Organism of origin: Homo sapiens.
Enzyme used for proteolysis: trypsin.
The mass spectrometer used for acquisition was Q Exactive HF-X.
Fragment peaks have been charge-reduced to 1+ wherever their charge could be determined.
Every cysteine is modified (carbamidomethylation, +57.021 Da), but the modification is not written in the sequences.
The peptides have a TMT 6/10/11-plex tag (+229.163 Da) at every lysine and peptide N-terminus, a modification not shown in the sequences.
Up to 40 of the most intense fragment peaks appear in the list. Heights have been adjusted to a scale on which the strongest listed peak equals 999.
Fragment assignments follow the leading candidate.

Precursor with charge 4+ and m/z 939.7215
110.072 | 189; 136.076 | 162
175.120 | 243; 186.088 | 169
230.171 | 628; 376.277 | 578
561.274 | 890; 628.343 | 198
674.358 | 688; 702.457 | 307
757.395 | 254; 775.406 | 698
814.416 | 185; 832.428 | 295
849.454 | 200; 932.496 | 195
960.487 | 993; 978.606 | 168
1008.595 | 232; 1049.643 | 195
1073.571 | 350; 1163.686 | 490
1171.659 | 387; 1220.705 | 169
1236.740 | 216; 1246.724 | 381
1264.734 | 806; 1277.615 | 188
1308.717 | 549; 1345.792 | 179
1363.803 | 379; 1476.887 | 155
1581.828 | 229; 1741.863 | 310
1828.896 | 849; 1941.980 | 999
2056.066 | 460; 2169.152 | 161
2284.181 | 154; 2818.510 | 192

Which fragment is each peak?
y11 1941.980, b7 960.487, b3 561.274, y10 1828.896, b5 775.406, b4 674.358, tag ion 230.171, y1 376.277, y6 1308.717, y5 1171.659, b8 1073.571, y9 1741.863, b6 832.428, b5-H2O 757.395, y4 1008.595, y8 1581.828, a7 932.496, immonium H 110.072, b6-H2O 814.416, int GQ 186.088, immonium Y 136.076

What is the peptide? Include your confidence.
SEDITGQLGNNDDLILSCCLHYCKDK
Estimated probability: 0.99
Runners-up: none close

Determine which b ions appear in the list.
b3, b4, b5, b6, b7 and b8.

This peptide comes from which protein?
Telomerase-binding protein EST1A (SMG6, Q86US8), residues 1342 to 1367.